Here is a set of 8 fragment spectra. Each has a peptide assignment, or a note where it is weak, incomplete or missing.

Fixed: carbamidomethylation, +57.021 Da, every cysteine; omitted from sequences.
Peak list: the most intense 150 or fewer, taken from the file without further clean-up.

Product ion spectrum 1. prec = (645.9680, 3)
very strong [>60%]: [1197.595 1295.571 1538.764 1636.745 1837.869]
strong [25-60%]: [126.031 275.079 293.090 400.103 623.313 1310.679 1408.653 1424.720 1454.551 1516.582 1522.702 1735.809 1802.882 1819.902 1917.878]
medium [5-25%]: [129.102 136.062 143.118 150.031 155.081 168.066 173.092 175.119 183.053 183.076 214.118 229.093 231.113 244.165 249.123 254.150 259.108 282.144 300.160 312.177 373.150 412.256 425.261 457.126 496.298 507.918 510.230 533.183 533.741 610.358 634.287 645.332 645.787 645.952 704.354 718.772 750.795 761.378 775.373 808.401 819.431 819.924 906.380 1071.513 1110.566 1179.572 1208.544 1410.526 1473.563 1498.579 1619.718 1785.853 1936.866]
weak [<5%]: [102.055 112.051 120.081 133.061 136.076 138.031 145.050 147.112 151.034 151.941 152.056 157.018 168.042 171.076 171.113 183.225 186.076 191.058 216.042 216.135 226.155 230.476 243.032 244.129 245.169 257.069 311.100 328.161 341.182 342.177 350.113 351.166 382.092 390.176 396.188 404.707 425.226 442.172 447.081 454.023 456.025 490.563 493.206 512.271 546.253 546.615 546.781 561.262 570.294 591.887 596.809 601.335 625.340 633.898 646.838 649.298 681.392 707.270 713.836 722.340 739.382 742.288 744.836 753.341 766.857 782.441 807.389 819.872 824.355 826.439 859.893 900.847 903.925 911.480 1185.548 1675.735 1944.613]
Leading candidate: EAVNNLSSSKS(ph)NEAIHR
Chance of being right: 0.98
Could also be: n/a
Formula: C75H127N26O32P
Precursor mass error: -1.3 ppm
Intensity explained: 45%
Backbone bonds with an ion: 15 of 16
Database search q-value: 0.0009
Residues whose order the peaks leave open: S9-K10
Fragment matches: 102.055 a1+ | 143.118 int(AV-CO) | 171.113 int(AV) | 173.092 a2+ | 175.119 y1+ | 183.076 b2-H2O+ | 214.118 int(VN) | 216.135 int(SK) | 229.093 int(NN) | 282.144 b3-H2O+ | 312.177 y2+ | 328.161 int(VNN) | 342.177 int(NNL) | 396.188 b4-H2O+ | 404.707 y7-H3PO4++ | 425.261 y3+ | 496.298 y4+ | 510.230 b5-H2O+ | 512.271 y9-H3PO4++ | 546.253 y14+++ | 561.262 y9++ | 623.313 b6-H2O+ | 625.340 y5+ | 739.382 y6+ | 753.341 y13-NH3++ | 808.401 y7-H3PO4+ | 859.893 y15-NH3++ | 903.925 y16++ | 906.380 y7+ | 1110.566 y10-H3PO4+ | 1197.595 y11-H3PO4+ | 1208.544 y10+ | 1295.571 y11+ | 1310.679 y12-H3PO4+ | 1408.653 y12+ | 1424.720 y13-H3PO4+ | 1522.702 y13+ | 1538.764 y14-H3PO4+ | 1619.718 y14-NH3+ | 1636.745 y14+ | 1735.809 y15+

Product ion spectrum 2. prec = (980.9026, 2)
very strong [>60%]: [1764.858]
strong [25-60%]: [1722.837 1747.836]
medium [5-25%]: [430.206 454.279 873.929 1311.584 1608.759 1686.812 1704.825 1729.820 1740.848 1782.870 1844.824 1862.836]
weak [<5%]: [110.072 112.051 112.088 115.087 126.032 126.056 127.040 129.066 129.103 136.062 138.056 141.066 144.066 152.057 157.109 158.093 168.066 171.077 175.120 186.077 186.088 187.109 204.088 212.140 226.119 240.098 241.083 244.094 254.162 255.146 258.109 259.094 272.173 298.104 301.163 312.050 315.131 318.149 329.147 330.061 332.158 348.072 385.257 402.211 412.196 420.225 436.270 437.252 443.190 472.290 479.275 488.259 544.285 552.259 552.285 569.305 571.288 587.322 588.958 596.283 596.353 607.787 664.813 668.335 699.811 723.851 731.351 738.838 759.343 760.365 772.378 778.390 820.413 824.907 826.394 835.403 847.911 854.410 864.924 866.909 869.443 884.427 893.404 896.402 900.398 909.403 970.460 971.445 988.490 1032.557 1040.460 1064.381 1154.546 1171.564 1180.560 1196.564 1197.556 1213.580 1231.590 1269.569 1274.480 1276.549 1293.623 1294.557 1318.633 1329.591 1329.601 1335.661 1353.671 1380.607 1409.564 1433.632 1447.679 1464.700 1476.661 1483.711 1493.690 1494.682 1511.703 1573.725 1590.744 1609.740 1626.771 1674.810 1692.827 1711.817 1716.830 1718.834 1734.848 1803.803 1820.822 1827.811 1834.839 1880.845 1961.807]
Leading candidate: GSREPS(ph)YHGSRDS(ph)LPR
Chance of being right: 0.40
Could also be: GSREPS(ph)YHGS(ph)RDSLPR 0.15; GSREPSYHGS(ph)RDS(ph)LPR 0.15; GSREPS(ph)Y(ph)HGSRDSLPR 0.10
Fragment matches under the best match: 110.072 immonium H | 112.088 immonium R-NH3 | 157.109 y1-H2O+ | 158.093 y1-NH3+ | 175.120 y1+ | 254.162 y2-H2O+ | 255.146 y2-NH3+ | 272.173 y2+ | 301.163 b3+ | 385.257 y3+ | 402.211 a4+ | 412.196 b4-H2O+ | 430.206 b4+ | 454.279 y4-H3PO4+ | 552.259 y4+ | 569.305 y5-H3PO4+ | 596.283 b6-H3PO4+ | 759.343 b7-H3PO4+ | 896.402 b8-H3PO4+ | 1040.460 b10-H3PO4+ | 1196.564 b11-H3PO4+ | 1197.556 b11-H3PO4+ isotope | 1311.584 b12-H3PO4+ | 1409.564 b12+ | 1433.632 y12-H3PO4+

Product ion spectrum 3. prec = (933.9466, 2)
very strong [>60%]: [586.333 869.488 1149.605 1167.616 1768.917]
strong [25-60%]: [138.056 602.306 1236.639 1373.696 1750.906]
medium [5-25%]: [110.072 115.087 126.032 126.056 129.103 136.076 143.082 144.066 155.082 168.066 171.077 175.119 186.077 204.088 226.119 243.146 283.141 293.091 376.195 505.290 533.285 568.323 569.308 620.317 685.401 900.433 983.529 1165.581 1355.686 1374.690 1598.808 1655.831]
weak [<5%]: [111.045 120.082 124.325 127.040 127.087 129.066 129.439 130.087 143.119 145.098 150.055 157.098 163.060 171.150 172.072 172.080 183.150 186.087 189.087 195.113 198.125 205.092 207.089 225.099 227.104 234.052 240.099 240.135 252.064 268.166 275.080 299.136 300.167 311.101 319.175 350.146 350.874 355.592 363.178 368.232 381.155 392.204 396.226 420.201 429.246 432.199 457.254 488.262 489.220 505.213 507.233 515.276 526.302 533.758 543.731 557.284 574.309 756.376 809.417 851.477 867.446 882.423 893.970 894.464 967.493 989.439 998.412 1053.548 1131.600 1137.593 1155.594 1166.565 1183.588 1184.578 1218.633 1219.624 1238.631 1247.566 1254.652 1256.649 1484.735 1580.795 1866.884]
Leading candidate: LGPQHS(ph)PSNPSVPLGGSR
Chance of being right: 0.90
Could also be: LGPQHSPS(ph)NPSVPLGGSR 0.10
Formula: C76H124N25O28P
Precursor mass error: +0.1 ppm
Intensity explained: 59%
Backbone bonds with an ion: 11 of 17
From protein: Ras-related protein Rab-2 (A0A913Y6C3)
Species: Exaiptasia diaphana
Residues whose order the peaks leave open: L1-P3, P7-S8, P10-S11, P13-L14, G16-S17
Fragment matches under the best match: 110.072 immonium H | 127.087 int(GP-CO) | 143.119 a2+ | 155.082 int(GP) | 175.119 y1+ | 198.125 int(PQ-CO) | 226.119 int(PQ) | 268.166 b3+ | 283.141 int(GPQ) | 299.136 int(PSN) | 319.175 y3+ | 363.178 int(PQH) | 368.232 a4+ | 376.195 y4+ | 396.226 b4+ | 420.201 int(GPQH) | 505.290 a5+ | 515.276 b5-H2O+ | 533.285 b5+ | 568.323 y6-H2O+ | 569.308 y6-NH3+ | 586.333 y6+ | 602.306 b6-H3PO4+ | 685.401 y7+ | 851.477 y9-H2O+ | 869.488 y9+ | 900.433 b9-H3PO4+ | 983.529 y10+ | 998.412 b9+ | 1149.605 y12-H2O+ | 1167.616 y12+ | 1183.588 b12-H3PO4+ | 1184.578 b12-H3PO4+ isotope | 1236.639 y13-H3PO4+ | 1373.696 y14-H3PO4+ | 1374.690 y14-H3PO4+ isotope | 1598.808 y16-H3PO4+ | 1655.831 y17-H3PO4+ | 1866.884 prec+

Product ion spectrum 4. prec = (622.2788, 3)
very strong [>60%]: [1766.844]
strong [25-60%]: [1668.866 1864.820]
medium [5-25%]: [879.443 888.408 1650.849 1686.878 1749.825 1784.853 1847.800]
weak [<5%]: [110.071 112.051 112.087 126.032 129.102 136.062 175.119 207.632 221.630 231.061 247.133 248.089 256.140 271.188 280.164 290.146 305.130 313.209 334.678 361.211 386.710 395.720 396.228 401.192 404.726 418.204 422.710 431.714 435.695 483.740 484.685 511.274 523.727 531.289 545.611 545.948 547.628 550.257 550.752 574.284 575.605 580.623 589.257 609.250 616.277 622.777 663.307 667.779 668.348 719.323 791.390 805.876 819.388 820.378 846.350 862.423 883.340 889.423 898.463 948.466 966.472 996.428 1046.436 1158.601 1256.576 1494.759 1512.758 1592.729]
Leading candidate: RRES(ph)PIS(ph)PNHLQDR
Chance of being right: 0.90
Could also be: n/a
Formula: C70H119N27O29P2
Precursor mass error: +0.2 ppm
Intensity explained: 31%
Backbone bonds with an ion: 10 of 13
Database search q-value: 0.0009
From protein: CWF21 domain-containing protein (A0A913WSW5)
Species: Exaiptasia diaphana
Residues whose order the peaks leave open: P5-I6, P8-N9
Fragment matches: 110.071 immonium H | 112.087 immonium R-NH3 | 175.119 y1+ | 221.630 b3++ | 256.140 b4-H3PO4++ | 290.146 y2+ | 305.130 b4++ | 313.209 b2+ | 334.678 y5++ | 361.211 b6-H3PO4++ | 418.204 y3+ | 431.714 y7-NH3++ | 511.274 b4-H3PO4+ | 523.727 y8++ | 531.289 y4+ | 550.257 b9-H3PO4++ | 550.752 b9-H3PO4++ isotope | 609.250 b4+ | 616.277 prec-H2O+++ | 663.307 y11-H3PO4++ | 667.779 b10++ | 668.348 y5+ | 791.390 a6+ | 805.876 y13-H3PO4++ | 819.388 b6+ | 820.378 b6+ isotope | 846.350 y13-NH3++ | 862.423 y7-NH3+ | 879.443 y7+ | 888.408 b7-H3PO4+ | 889.423 b7-H3PO4+ isotope | 948.466 y8-H3PO4+ | 1046.436 y8+ | 1158.601 y10-H3PO4+ | 1256.576 y10+ | 1592.729 b13-H3PO4+ | 1864.820 prec+

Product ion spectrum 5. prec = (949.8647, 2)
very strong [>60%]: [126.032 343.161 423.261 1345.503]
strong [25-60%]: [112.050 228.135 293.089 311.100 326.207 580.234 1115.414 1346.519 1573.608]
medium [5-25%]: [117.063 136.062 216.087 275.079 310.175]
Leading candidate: INDLTEFS(ph)DDEDDYK
Chance of being right: 0.70
Could also be: INDLT(ph)EFSDDEDDYK 0.20
From protein: PH domain-containing protein (A0A913YQR5)
Species: Exaiptasia diaphana
Fragment matches under the best match: 228.135 b2+ | 310.175 y2+ | 343.161 b3+ | 1115.414 b9+ | 1345.503 y11-H3PO4+ | 1346.519 y11-H3PO4+ isotope | 1573.608 y13-H3PO4+

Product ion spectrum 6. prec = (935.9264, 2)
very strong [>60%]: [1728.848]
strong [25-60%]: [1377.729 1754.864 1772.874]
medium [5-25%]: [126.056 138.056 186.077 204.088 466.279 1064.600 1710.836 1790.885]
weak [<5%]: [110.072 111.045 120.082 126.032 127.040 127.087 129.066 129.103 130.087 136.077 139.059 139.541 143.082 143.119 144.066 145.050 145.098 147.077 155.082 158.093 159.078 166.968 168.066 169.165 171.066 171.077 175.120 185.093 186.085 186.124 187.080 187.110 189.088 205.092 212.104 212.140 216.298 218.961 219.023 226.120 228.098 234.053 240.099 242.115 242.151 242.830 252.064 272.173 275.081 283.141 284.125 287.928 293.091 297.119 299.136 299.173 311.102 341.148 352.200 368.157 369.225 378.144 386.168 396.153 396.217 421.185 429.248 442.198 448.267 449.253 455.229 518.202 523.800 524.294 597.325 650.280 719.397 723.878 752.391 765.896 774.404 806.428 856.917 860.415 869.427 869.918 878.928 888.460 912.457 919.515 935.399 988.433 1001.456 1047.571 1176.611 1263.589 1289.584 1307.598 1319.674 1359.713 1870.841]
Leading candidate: (pyro)-QNTS(ph)PSEQLSNRPPPR
Chance of being right: 0.80
Could also be: (pyro)-QNT(ph)SPSEQLSNRPPPR 0.05
Fragment matches under the best match: 158.093 y1-NH3+ | 175.120 y1+ | 272.173 y2+ | 299.136 a3+ | 352.200 y3-NH3+ | 369.225 y3+ | 396.153 b4-H3PO4+ | 442.198 int(PSEQ) | 448.267 y4-H2O+ | 449.253 y4-NH3+ | 466.279 y4+ | 523.800 y9-H2O++ | 524.294 y9-NH3++ | 597.325 y10++ | 719.397 y6-NH3+ | 723.878 y13-H3PO4++ | 774.404 y14-H3PO4++ | 806.428 y7-NH3+ | 919.515 y8-NH3+ | 1047.571 y9-NH3+ | 1064.600 y9+ | 1176.611 y10-NH3+ | 1307.598 b12-H3PO4+ | 1359.713 y12-H2O+ | 1377.729 y12+ | 1870.841 prec+

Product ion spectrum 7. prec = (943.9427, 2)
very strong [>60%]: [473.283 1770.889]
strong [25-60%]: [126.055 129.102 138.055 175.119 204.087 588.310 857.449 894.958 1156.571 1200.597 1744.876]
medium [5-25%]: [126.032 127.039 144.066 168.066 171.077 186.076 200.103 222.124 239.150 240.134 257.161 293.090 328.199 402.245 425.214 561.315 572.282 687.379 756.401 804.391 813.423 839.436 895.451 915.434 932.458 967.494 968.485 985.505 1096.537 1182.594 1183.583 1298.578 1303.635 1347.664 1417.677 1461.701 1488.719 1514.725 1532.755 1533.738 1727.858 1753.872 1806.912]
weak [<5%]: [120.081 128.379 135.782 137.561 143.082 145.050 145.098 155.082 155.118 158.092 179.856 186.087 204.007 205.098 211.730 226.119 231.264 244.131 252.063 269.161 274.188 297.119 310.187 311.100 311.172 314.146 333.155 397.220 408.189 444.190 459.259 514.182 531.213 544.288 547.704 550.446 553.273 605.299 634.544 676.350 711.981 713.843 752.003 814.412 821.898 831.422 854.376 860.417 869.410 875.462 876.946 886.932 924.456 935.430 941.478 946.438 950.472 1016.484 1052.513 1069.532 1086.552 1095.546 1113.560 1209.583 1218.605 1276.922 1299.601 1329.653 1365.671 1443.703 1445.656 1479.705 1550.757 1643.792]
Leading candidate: KQANFSQQTS(ph)VDAGAVR
Chance of being right: 0.99
Could also be: n/a
Formula: C75H124N25O30P
Precursor mass error: +1.3 ppm
Intensity explained: 43%
Backbone bonds with an ion: 14 of 16
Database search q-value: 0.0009
From protein: EF-hand domain-containing protein (A0A913WUP8)
Species: Exaiptasia diaphana
Residues whose order the peaks leave open: K1-Q2, G14-A15
Fragment matches: 120.081 immonium F | 158.092 y1-NH3+ | 175.119 y1+ | 186.087 int(AN) | 200.103 int(QA) | 239.150 b2-H2O+ | 240.134 b2-NH3+ | 257.161 b2+ | 274.188 y2+ | 310.187 b3-H2O+ | 311.172 b3-NH3+ | 314.146 int(QAN) | 328.199 b3+ | 333.155 int(ANF) | 402.245 y4+ | 425.214 b4-NH3+ | 473.283 y5+ | 572.282 b5-NH3+ | 588.310 y6+ | 676.350 b6+ | 687.379 y7+ | 756.401 y8-H3PO4+ | 804.391 b7+ | 854.376 y8+ | 857.449 y9-H3PO4+ | 894.958 prec-H3PO4++ | 895.451 prec-H3PO4++ isotope | 915.434 b8-NH3+ | 932.458 b8+ | 935.430 prec-NH3++ | 985.505 y10-H3PO4+ | 1016.484 b9-NH3+ | 1113.560 y11-H3PO4+ | 1200.597 y12-H3PO4+ | 1298.578 y12+ | 1299.601 y12+ isotope | 1347.664 y13-H3PO4+ | 1445.656 y13+ | 1461.701 y14-H3PO4+ | 1532.755 y15-H3PO4+ | 1533.738 y15-H3PO4+ isotope

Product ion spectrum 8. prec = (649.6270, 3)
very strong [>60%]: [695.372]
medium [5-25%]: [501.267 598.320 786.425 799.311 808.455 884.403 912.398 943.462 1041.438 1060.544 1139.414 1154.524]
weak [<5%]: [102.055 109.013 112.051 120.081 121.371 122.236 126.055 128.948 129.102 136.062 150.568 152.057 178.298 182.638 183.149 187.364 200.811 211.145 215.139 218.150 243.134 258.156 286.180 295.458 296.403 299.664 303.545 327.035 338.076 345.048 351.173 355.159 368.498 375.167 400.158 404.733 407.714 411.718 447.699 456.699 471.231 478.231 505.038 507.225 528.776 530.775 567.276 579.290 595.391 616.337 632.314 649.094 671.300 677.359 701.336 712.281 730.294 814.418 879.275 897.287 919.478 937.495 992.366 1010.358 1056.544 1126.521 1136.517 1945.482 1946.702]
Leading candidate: RTS(ph)AS(ph)FSIELPPPGEAK
Chance of being right: 0.35
Could also be: RTS(ph)ASFS(ph)IELPPPGEAK 0.15; RT(ph)SAS(ph)FSIELPPPGEAK 0.15; RTSAS(ph)FS(ph)IELPPPGEAK 0.10
Fragment matches under the best match: 102.055 immonium E | 120.081 immonium F | 129.102 y1-H2O+ | 183.149 int(LP-CO) | 211.145 int(LP) | 215.139 int(IE-CO) | 218.150 y2+ | 243.134 int(IE) | 258.156 b2+ | 299.664 y6++ | 355.159 int(PGEA) | 400.158 b7-H3PO4++ | 404.733 y8++ | 456.699 b8-H3PO4++ | 478.231 int(PPPGE) | 501.267 y5+ | 598.320 y6+ | 677.359 y7-H2O+ | 695.372 y7+ | 712.281 b6-H3PO4+ | 799.311 b7-H3PO4+ | 808.455 y8+ | 879.275 b7-H2O+ | 897.287 b7+ | 912.398 b8-H3PO4+ | 937.495 y9+ | 992.366 b8-H2O+ | 1041.438 b9-H3PO4+ | 1139.414 b9+ | 1154.524 b10-H3PO4+

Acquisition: The analysed material came from Exaiptasia diaphana. The enzyme used for digestion was trypsin. Processing: isotope clusters collapsed and converted to charge 1; other peaks left as measured.